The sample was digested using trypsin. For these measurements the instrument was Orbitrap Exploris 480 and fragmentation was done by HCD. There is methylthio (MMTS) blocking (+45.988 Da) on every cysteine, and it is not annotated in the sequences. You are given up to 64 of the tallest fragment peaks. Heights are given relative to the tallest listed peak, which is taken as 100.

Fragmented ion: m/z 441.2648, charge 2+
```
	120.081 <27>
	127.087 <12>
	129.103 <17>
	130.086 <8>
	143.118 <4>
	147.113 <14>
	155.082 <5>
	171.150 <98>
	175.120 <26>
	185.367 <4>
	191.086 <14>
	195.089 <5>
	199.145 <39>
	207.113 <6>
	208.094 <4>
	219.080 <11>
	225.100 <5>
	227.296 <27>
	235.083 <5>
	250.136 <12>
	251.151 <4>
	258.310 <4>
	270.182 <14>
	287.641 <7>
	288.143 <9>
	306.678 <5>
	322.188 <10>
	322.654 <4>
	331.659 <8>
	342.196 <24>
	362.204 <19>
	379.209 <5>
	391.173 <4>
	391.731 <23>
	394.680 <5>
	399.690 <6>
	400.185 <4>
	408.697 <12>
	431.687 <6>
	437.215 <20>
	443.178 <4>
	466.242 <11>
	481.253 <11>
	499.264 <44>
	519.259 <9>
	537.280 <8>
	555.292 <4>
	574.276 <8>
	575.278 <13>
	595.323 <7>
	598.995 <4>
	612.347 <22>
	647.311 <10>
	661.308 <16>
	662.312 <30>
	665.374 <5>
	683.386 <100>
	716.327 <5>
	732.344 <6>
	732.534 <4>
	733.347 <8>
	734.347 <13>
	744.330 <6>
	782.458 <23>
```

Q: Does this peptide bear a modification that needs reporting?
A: No modification to report.

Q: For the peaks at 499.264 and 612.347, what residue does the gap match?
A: Measured gap 113.083 versus residue mass 113.084: a match to leucine or isoleucine (L/I).

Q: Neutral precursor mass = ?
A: Mass (neutral) 880.515 Da, computed as (m/z − 1.00728) × 2.

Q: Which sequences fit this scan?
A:
1. VVALHGSAK, probability 0.99

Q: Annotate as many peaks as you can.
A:
683.39	y7
171.15	a2
499.26	y5
199.15	b2
342.20	y7(2+)
782.46	y8
391.73	y8(2+)
612.35	y6
362.20	y4
129.10	y1-H2O
147.11	y1
270.18	b3
250.14	y5(2+)
481.25	y5-H2O
322.19	int(ALH)
130.09	y1-NH3
595.32	y6-NH3
195.09	int(HG)
306.68	y6(2+)
665.37	y7-H2O
379.21	int(ALHG)
251.15	int(LH)

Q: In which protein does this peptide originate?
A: Pectin acetylesterase 7 (PAE7, Q940J8), residues 222 to 230 (not unique: other genes encoding it, 2).